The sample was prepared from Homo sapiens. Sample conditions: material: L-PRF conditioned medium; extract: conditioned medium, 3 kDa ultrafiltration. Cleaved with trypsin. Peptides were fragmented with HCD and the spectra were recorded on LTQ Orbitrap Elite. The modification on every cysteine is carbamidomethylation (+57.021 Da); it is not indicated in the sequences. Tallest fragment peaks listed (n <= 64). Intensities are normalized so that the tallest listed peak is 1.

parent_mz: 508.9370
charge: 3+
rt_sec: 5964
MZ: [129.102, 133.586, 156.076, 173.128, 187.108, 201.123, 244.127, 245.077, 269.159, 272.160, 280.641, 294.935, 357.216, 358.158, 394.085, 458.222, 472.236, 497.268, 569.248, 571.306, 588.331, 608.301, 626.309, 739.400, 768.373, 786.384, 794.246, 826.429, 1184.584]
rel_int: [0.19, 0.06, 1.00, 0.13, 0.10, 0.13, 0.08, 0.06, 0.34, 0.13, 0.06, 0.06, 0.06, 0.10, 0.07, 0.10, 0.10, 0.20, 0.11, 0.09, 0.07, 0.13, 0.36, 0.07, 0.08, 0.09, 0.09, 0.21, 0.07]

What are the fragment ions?
156.076 is y1, 269.159 is y2, 497.268 is y4, 626.309 is y5, 739.400 is y6, 826.429 is y7, 458.222 is b4, 571.306 is b5, 786.384 is b7, 608.301 is y5-18, 768.373 is b7-18, 187.108 is a2, 173.128 is internal SL-28, 201.123 is internal SL, 244.127 is internal DK, 245.077 is internal ED, 358.158 is internal LED, 472.236 is internal DKDL

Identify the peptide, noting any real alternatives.
VDKDLQSLEDILH (confidence 99%)